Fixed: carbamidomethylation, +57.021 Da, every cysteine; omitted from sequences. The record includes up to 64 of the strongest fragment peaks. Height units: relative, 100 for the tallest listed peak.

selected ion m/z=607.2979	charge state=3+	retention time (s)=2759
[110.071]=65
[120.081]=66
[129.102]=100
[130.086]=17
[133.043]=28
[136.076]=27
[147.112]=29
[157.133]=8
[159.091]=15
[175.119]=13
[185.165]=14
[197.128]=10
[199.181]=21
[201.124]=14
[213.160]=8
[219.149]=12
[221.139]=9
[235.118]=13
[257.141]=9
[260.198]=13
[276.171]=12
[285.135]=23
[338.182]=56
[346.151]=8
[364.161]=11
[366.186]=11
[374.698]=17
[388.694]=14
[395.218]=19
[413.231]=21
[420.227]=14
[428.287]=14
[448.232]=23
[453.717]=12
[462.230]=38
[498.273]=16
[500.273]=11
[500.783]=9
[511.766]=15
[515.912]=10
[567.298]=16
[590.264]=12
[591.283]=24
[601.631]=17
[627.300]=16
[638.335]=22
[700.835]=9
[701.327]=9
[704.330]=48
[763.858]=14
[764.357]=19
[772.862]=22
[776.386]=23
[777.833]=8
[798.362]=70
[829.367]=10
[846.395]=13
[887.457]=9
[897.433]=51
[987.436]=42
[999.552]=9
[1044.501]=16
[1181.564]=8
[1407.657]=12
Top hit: KFHPEHFVCAFCLK
Certainty: 99%
Modified residues: only the fixed ones | Formula: C85H122N22O19S2 | Share of listed intensity explained: 68% | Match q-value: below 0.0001 | Source protein: Paxillin (Pxn, Q8VI36) | Protein's organism: Mus musculus | Residues the ladder does not order: P4-E5
Labelled peaks:
110.071: immonium H
120.081: immonium F
129.102: y1-H2O
130.086: y1-NH3
133.043: immonium C(cam)
147.112: y1
235.118: internal HP
257.141: internal FH-CO
260.198: y2
276.171: b2
285.135: internal FH
346.151: internal HPE-H2O
364.161: internal HPE
388.694: b6²⁺
395.218: b3-H2O
413.231: b3
420.227: y3
453.717: b7-NH3²⁺
462.230: b7²⁺
511.766: b8²⁺
567.298: y4
591.283: y9²⁺
627.300: b10²⁺
638.335: y5
700.835: b11²⁺
704.330: y11²⁺
763.858: y12-H2O²⁺
764.357: y12-NH3²⁺
772.862: y12²⁺
776.386: b6
798.362: y6
846.395: y13²⁺
897.433: y7
1044.501: y8
1181.564: y9
1407.657: y11

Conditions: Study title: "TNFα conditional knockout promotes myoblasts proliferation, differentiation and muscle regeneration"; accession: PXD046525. The biological material was derived from Mus musculus. Sample conditions: material: primary myoblasts; genotype: floxed control (Tnf flox); time: 2 days differentiation; extract: cytoplasmic protein fraction. The proteins were cleaved with trypsin. Acquisition details: instrument Orbitrap Exploris 480, fragmentation HCD.